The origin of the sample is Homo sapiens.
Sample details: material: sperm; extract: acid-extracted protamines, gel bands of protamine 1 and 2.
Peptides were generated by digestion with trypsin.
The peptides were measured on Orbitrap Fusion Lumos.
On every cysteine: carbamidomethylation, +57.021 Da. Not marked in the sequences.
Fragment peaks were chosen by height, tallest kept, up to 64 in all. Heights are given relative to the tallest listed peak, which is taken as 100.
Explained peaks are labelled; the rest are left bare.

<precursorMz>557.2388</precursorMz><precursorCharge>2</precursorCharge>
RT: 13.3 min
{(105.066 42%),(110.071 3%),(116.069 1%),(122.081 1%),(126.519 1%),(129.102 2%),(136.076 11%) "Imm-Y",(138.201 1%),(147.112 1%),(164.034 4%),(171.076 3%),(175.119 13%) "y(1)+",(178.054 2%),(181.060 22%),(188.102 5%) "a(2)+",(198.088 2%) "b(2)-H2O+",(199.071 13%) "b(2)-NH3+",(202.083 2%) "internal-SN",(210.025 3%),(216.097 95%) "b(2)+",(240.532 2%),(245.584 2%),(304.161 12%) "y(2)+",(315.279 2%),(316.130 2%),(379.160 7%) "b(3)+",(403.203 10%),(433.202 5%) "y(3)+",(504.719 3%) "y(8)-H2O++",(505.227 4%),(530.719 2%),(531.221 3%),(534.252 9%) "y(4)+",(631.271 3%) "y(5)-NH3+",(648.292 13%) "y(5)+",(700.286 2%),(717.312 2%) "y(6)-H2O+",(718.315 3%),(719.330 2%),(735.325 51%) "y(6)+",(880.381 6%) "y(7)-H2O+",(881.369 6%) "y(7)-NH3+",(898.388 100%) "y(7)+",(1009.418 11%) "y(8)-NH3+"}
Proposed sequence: SQYSNTEER (90%)
Mods: none; Calculated monoisotopic mass: 1112.4734 Da; Explained intensity: 76%; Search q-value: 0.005; From protein: Semenogelin-1 (SEMG1, P04279); Position in protein: 157-165; Organism: Homo sapiens; Observed mass: 1112.463 Da; Cleavage: one end was not made by the enzyme; Order not fixed by the main ion series: S1-Q2